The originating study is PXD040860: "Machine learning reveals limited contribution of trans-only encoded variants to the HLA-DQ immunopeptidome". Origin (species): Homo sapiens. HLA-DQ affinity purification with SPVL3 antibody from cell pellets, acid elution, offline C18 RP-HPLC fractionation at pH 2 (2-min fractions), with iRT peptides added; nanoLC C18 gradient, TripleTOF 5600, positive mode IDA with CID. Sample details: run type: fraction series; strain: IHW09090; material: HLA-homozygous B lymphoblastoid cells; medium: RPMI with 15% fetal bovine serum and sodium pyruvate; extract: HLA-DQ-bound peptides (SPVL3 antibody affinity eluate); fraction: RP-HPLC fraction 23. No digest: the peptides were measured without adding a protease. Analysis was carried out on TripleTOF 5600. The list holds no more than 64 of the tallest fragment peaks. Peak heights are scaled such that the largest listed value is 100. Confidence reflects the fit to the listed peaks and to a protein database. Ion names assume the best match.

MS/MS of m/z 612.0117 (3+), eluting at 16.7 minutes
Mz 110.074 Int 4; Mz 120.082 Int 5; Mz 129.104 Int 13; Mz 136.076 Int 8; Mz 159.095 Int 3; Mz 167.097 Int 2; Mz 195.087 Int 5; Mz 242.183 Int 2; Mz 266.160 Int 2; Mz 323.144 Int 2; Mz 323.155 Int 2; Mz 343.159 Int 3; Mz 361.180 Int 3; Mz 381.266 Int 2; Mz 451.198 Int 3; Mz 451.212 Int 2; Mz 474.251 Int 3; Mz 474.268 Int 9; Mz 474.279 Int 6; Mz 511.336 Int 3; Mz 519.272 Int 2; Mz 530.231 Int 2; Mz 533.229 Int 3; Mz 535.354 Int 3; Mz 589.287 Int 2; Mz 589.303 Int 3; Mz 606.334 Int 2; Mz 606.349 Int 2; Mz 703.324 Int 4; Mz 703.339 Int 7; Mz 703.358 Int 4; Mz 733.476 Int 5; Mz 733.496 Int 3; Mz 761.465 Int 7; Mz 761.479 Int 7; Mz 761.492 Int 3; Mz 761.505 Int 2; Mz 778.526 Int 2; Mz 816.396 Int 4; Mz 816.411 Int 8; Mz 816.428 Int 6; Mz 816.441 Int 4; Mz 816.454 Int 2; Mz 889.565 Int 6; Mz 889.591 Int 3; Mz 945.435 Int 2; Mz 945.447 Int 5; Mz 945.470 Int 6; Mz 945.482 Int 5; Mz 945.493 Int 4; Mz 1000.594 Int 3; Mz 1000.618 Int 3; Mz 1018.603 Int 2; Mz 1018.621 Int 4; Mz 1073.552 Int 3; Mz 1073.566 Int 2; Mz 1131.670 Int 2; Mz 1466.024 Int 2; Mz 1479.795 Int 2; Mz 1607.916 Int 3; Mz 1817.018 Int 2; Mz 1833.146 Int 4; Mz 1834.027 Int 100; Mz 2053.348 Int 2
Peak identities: y3 +ARD = 361.18, y4 +L = 474.27, y5 +D = 589.29, y6 +N = 703.34, y7 +L = 816.43, y8 +E = 945.47, y9 +K = 1073.55, y12 +RIH = 1479.80, y13 +K = 1607.92, b4 = 511.34, b6 +IH = 761.48, b7 +K = 889.57, b8 +E = 1018.62, b8-H2O = 1000.59, parent-NH3+++ = 606.33, parent = 1834.03, int. LND = 343.16, imm. H = 110.07
Peptide candidates:
1) [+42.0106]-ALKRIHKELNDLARD: 99%
Calculated mass: 1833.0221 Da
Share of listed intensity explained: 51%
Cleavages seen: 10 of 14
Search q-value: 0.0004
Organism: Homo sapiens
Measured neutral mass: 1833.013 Da
Order taken from the database: A1-L2, I5-H6, A13-D15